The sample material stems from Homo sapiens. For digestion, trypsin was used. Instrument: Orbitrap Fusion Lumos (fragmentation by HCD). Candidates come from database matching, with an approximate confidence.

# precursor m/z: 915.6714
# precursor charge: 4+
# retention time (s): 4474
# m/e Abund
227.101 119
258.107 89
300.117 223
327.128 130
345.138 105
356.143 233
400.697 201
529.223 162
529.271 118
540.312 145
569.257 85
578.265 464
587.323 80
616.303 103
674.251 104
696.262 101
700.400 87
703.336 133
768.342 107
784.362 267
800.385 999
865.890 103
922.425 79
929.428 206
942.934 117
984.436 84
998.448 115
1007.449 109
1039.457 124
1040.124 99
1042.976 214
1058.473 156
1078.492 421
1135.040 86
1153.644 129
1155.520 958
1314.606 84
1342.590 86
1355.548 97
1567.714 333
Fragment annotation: [(529.271, "y4"), (616.303, "y5"), (703.336, "y6"), (800.385, "y7"), (400.697, "y7^2"), (929.428, "y8"), (1058.473, "y9"), (1155.520, "y10"), (578.265, "y10^2"), (1567.714, "y14"), (784.362, "y14^2"), (865.890, "y15^2"), (345.138, "b3"), (529.223, "b5"), (922.425, "b9"), (1342.590, "b13"), (569.257, "y10-18^2"), (327.128, "b3-18"), (227.101, "PE internal"), (258.107, "QE internal"), (300.117, "PSD internal"), (356.143, "PEE internal")]
Possible identities:
* ESQPSPPAQEAGYSTLAQSYPSDLPEEPSSPQER - 90%
PTMs: none | Formula: C156H235N41O61 | Precursor mass error: +0.5 ppm | Share of listed intensity explained: 70% | Taxon: Homo sapiens | Precursor neutral mass: 3658.656 Da | Order not shown by the fragments: E1-Q3, P4-S5, P6-Q9, E10-Y13, S14-S19, P21-L24, P31-R34